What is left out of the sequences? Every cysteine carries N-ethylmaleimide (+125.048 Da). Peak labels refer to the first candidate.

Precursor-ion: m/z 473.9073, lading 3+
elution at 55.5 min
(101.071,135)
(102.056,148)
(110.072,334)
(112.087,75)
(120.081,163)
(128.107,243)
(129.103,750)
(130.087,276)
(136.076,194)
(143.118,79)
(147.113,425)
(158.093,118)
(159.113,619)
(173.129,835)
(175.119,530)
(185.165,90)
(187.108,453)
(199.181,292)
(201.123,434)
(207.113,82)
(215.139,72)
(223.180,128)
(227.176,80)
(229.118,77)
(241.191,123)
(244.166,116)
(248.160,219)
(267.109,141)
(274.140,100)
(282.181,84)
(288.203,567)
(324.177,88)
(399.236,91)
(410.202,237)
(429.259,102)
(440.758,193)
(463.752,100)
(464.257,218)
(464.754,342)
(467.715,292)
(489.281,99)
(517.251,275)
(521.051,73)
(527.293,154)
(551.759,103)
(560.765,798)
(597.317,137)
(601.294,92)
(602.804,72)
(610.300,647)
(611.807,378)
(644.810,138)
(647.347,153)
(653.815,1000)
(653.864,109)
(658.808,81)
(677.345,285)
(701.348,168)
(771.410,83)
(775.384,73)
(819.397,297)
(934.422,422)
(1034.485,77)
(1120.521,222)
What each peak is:
- imm E, 102.056
- imm R-NH3, 112.087
- y1-H2O, 129.103
- y1-NH3, 130.087
- y1, 147.113
- internal-SV-CO, 159.113
- a2, 173.129
- internal-SV, 187.108
- b2, 201.123
- y2, 248.160
- internal-SVS, 274.140
- b3-H2O, 282.181
- y5 2+, 324.177
- y7 2+, 410.202
- y8 2+, 467.715
- y9 2+, 517.251
- y10-H2O 2+, 551.759
- y10 2+, 560.765
- y11-H2O 2+, 601.294
- y11 2+, 610.300
- y12-H2O 2+, 644.810
- y5, 647.347
- y12 2+, 653.815
- y7, 819.397
- y8, 934.422
- y10, 1120.521
Call: ISVSVDGDNRETK
Match confidence: confident
Formula: C57H98N18O24; Matched intensity: 59%; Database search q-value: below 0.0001; Measured neutral mass: 1418.700 Da

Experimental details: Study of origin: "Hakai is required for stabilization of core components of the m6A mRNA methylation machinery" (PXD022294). Taxonomy: Drosophila melanogaster. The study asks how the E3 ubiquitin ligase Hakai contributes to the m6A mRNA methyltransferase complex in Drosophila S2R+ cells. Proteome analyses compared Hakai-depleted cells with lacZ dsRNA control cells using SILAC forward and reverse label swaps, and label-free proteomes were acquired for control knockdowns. Recorded for this sample: strain: S2R+; material: cells; genotype: control knockdown (lacZ dsRNA). The digest was prepared with trypsin. The mass spectrometer used was Q Exactive Plus, with HCD as the fragmentation method.